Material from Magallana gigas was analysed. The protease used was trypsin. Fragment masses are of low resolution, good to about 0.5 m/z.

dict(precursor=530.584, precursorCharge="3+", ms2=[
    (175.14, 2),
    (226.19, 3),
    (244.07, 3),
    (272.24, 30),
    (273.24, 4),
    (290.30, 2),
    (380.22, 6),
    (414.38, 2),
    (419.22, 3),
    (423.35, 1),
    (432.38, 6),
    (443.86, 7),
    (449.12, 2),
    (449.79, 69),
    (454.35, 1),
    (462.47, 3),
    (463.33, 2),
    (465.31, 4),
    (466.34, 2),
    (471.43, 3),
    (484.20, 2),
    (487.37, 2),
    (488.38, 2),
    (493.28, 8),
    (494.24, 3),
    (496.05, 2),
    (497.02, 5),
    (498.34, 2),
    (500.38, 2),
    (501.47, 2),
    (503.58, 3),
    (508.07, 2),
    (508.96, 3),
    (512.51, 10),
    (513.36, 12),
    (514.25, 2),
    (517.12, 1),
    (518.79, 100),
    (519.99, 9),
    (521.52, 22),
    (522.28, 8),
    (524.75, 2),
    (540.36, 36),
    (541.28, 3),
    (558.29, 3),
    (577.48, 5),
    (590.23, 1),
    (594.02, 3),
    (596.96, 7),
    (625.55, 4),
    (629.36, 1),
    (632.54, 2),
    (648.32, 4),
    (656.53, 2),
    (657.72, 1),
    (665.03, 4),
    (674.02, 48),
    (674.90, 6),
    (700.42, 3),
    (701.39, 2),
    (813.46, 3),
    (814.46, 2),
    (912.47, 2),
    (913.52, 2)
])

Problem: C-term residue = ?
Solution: Residue: arginine (R).

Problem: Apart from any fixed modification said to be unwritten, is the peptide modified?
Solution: Nope.

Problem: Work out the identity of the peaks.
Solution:
b2	244.07
y3	419.22
y7++	432.38
y12+++	449.79
b5-H2O	493.28
y8++	497.02
y9++	540.36
y10++	596.96
y11++	625.55
y5	648.32
y12++	674.02

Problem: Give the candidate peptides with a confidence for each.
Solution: ENPGLSESKQTEDR
How sure: 99%

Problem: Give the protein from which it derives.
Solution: Small ribosomal subunit protein mS23 (CGI_10003034, K1PSU9), residues 110 to 123; the same sequence is also encoded elsewhere (other genes: 3).

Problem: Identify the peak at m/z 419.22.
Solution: m/z 419.22 is identified as y3, representing the last 3 residues (EDR), charge 1+.

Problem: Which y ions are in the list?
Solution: y3, y5, y7, y8, y9, y10, y11 and y12.

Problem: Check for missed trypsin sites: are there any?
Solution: The enzyme failed to cut after K9, giving a count of 1.